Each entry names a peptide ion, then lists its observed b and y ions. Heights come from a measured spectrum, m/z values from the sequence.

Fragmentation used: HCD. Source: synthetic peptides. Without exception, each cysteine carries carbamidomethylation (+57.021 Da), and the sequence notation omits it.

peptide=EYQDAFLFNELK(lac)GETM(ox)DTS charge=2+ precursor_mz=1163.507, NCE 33
104.052; 28% imm M
293.113; 82% b2
421.172; 42% b3
469.160; 69% y4
536.199; 73% b4
570.208; 100% y5
607.236; 88% b5
754.304; 99% b6
956.388; 61% y8

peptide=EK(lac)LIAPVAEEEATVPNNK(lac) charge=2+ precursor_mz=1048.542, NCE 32
219.134; 2% y1
330.166; 81% b2
443.250; 100% b3
544.273; 10% y4
556.334; 36% b4
627.371; 18% b5
641.332; 1% b11(2+)
735.360; 4% y13(2+)
770.878; 12% y14(2+)
823.492; 3% b7
944.468; 10% y8
1073.511; 1% y9
1152.615; 6% b10
1202.554; 6% y10
1273.591; 10% y11
1352.694; 1% b12
1372.659; 2% y12
1469.712; 63% y13
1540.749; 28% y14
1653.833; 13% y15
1766.917; 3% y16

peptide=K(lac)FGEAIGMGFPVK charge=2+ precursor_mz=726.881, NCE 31
147.113; 42% y1
246.181; 6% y2
343.234; 100% y3
348.192; 53% b2
368.197; 3% y7(2+)
405.213; 28% b3
482.234; 1% b9(2+)
490.302; 17% y4
547.324; 12% y5
604.294; 11% b11(2+)
678.364; 13% y6
735.386; 59% y7
775.398; 59% b7
919.507; 31% y9
1048.550; 4% y10
1252.639; 30% y12